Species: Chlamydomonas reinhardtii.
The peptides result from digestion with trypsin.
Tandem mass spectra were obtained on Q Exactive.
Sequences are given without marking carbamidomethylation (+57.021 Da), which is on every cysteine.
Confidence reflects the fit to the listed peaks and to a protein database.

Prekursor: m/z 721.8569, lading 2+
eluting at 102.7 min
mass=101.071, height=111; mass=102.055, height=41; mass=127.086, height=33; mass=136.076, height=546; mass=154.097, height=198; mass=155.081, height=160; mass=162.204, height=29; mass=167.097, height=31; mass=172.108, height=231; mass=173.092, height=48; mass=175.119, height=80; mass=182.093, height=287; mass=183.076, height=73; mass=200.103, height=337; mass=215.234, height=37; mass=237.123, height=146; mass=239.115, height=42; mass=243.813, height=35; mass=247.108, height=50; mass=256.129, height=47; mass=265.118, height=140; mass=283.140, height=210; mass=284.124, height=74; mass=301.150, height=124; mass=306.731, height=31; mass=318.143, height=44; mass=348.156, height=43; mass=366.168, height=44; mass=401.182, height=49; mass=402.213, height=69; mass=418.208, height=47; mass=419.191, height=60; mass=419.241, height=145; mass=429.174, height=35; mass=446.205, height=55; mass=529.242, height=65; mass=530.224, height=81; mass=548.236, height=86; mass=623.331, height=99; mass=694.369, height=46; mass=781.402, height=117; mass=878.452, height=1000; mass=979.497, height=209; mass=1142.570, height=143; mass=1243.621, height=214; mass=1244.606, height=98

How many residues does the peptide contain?
13 residues.

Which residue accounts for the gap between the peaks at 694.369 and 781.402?
Gap of 87.033 observed, consistent with residue mass 87.032 for serine (S).

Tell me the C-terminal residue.
Arginine, R.

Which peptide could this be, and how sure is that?
QATYTPSAGFPFR
ID confidence: firm
Close rivals: none

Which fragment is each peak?
878.452 [y8]; 136.076 [immonium Y]; 200.103 [b2]; 182.093 [b2-18]; 172.108 [a2]; 1243.621 [y11]; 283.140 [b3-18]; 979.497 [y9]; 155.081 [internal AT-18]; 237.123 [internal TY-28]; 419.241 [y3]; 1142.570 [y10]; 265.118 [internal TY]; 301.150 [b3]; 781.402 [y7]; 101.071 [a1]; 623.331 [y5]; 548.236 [b5-17]; 175.119 [y1]; 284.124 [b3-17]; 183.076 [b2-17]; 402.213 [y3-17]; 446.205 [b4-18]; 247.108 [internal TY-18]; 173.092 [internal AT]; 256.129 [internal PSA]; 694.369 [y6]; 366.168 [internal TYT]; 348.156 [internal TYT-18]

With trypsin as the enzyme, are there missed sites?
None were missed.